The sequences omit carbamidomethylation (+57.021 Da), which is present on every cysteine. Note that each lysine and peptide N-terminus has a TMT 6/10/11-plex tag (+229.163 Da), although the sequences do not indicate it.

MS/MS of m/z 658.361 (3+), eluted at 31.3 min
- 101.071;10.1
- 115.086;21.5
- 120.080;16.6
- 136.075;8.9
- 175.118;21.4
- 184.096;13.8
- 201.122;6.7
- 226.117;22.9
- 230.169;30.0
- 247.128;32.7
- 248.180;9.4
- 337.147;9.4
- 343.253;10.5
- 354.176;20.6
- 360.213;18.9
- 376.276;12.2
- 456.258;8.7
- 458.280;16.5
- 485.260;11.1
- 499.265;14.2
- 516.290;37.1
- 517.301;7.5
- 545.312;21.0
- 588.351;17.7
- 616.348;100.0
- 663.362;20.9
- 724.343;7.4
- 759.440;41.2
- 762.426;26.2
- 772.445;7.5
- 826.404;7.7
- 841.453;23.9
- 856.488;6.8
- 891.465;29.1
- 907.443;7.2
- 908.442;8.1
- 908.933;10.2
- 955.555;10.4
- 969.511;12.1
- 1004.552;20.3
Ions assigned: 616.348 (b4), 516.290 (y4), 230.169 (whole tag), 891.465 (y7), 762.426 (y6), 841.453 (b6), 226.117 (internal PQ), 175.118 (y1), 545.312 (b3), 663.362 (y5), 354.176 (internal PQQ), 1004.552 (y8), 588.351 (a4), 120.080 (F immonium), 458.280 (b2), 499.265 (y4-NH3), 969.511 (b7), 343.253 (b1), 101.071 (Q immonium)
Best candidate: IN[Deamidated]SAPQQIEVFPPFR (near certain, 99%)
PTMs: deamidation on N2
Elemental formula: C89[13C]4H142N21[15N]O25
Calculated mass: 1972.0621 Da
Bond coverage: 11 of 14
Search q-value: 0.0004
Protein: Nucleoporin 210 (NUP210, A0A8V1A6M1)
Protein positions: 1064-1078
Order not shown by the fragments: P5-Q6, P12-F14

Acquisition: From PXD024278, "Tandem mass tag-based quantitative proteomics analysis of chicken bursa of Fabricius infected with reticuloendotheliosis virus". The sample was prepared from Gallus gallus. The study examines how reticuloendotheliosis virus infection changes the proteome of the chicken bursa of Fabricius over time. Uninfected control chickens were compared with chickens 7, 14, 21 and 28 days after intraperitoneal infection, three chickens per group, using TMT labelling with all groups pooled in each multiplexed set. Conditions of this sample: strain: specific-pathogen-free chicken; material: bursa of Fabricius; fraction: 5. Cleavage enzyme: trypsin. Spectra were acquired by HCD fragmentation; the instrument was Q Exactive Plus.